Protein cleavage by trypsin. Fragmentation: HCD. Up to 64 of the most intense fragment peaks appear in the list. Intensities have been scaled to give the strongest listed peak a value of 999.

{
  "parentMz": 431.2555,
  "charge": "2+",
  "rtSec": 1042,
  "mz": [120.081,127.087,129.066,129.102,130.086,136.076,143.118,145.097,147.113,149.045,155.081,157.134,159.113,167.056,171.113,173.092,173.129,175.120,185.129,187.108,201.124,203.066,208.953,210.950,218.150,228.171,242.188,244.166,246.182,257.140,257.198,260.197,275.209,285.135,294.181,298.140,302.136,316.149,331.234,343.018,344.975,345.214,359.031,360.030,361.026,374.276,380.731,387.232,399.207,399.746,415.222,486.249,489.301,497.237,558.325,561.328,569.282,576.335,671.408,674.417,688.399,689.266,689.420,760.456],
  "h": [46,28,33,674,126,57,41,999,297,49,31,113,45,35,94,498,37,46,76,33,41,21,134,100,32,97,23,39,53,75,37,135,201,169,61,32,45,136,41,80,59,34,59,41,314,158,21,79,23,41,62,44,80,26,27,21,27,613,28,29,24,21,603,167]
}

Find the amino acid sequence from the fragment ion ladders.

Precursor record: m/z 431.2555 | charge 2+ | neutral mass 860.496 Da.

For the y series, read from the C-terminus and start from water plus a proton (19.018):
y1 147.113: +128.095 = K
y2 275.209: +128.096 = K
y3 374.276: +99.067 = V
y4 489.301: +115.025 = D
y5 576.335: +87.034 = S
y6 689.420: +113.085 = L/I
y7 760.456: +71.036 = A
Whole peptide (MH+) minus the last y ion: 101.05 = T

The matching sequence is TAISDVKK, which has a calculated mass of 860.497 Da. The ladders do not distinguish L from I.

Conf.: 0.99
Peak annotations: 129.102 -> y1-H2O, 130.086 -> y1-NH3, 145.097 -> a2, 147.113 -> y1, 155.081 -> b2-H2O, 157.134 -> int AI-CO, 173.092 -> b2, 173.129 -> int IS-CO, 185.129 -> int AI, 201.124 -> int IS, 203.066 -> int SD, 228.171 -> int VK, 257.198 -> y2-H2O, 275.209 -> y2, 298.140 -> int ISD-H2O, 302.136 -> int SDV, 316.149 -> int ISD, 345.214 -> y6++, 374.276 -> y3, 380.731 -> y7++, 415.222 -> int ISDV, 489.301 -> y4, 558.325 -> y5-H2O, 576.335 -> y5, 671.408 -> y6-H2O, 689.420 -> y6, 760.456 -> y7